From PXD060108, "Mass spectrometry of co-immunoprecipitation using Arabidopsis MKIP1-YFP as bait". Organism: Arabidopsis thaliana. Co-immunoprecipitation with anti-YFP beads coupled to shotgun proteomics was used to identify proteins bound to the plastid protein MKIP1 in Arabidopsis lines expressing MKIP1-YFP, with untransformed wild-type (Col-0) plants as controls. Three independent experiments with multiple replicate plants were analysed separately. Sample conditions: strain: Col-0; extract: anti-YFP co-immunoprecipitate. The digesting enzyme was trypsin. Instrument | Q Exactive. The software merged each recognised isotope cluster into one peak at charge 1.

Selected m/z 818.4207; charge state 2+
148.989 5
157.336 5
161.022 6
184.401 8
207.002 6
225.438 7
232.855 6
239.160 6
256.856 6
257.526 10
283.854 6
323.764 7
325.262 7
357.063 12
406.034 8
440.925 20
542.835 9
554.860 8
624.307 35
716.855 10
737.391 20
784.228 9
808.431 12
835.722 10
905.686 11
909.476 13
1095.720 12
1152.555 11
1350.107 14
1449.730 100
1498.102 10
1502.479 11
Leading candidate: SVPSLDQTAITFNSR
P(correct): 0.90
Not ruled out: n/a
Modified residues: none; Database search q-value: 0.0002; Observed mass: 1634.827 Da; Stretches of unproven order: S1-V2, P3-L5, D6-Q7, T11-R15
Interpreted peaks:
148.989 5 n/a
157.336 5 n/a
161.022 6 n/a
184.401 8 n/a
207.002 6 n/a
225.438 7 n/a
232.855 6 n/a
239.160 6 n/a
256.856 6 n/a
257.526 10 n/a
283.854 6 n/a
323.764 7 n/a
325.262 7 n/a
357.063 12 n/a
406.034 8 n/a
440.925 20 n/a
542.835 9 n/a
554.860 8 n/a
624.307 35 y5
716.855 10 y13-17^2
737.391 20 y6
784.228 9 n/a
808.431 12 y7
835.722 10 n/a
905.686 11 n/a
909.476 13 y8
1095.720 12 n/a
1152.555 11 y10
1350.107 14 n/a
1449.730 100 y13
1498.102 10 n/a
1502.479 11 n/a